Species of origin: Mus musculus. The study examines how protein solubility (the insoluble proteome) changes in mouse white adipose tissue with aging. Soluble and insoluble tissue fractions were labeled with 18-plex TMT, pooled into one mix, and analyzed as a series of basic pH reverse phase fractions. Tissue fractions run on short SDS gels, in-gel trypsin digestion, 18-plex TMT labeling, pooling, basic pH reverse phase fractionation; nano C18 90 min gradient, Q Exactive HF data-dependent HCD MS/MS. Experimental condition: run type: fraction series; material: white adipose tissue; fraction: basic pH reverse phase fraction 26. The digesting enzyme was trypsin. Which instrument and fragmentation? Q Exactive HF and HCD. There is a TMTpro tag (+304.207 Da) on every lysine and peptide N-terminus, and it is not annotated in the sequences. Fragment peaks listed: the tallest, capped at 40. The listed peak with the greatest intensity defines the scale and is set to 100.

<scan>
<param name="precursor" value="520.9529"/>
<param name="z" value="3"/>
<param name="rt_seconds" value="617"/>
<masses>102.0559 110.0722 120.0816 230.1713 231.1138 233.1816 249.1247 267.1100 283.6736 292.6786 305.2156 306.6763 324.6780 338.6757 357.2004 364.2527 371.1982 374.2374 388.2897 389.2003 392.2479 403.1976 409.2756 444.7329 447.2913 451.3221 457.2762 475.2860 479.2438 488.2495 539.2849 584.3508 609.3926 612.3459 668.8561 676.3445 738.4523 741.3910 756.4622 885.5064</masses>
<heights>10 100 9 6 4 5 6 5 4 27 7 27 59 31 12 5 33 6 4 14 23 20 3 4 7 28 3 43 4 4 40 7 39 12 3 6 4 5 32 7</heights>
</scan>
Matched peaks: 102.0559 Imm-E, 110.0722 Imm-H, 120.0816 Imm-F, 267.1100 internal-HE, 305.2156 cleaved tag, 338.6757 b3 2+, 364.2527 a1, 392.2479 b1, 403.1976 b4 2+, 451.3221 y1, 475.2860 b2-CH4SO, 539.2849 b2, 609.3926 y3, 612.3459 b3-CH4SO, 676.3445 b3, 738.4523 y4-H2O, 741.3910 b4-CH4SO, 756.4622 y4, 885.5064 y5
Assignment: SM[+15.9949]HEFSAK (confidence 0.99)
Elemental formula: C56[13C]14H111N13[15N]4O20S; Calculated mass: 1559.8263 Da; Intensity explained: 64%; Backbone bonds with an ion: 6 of 7; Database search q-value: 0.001; Residues the ladder does not order: S6-A7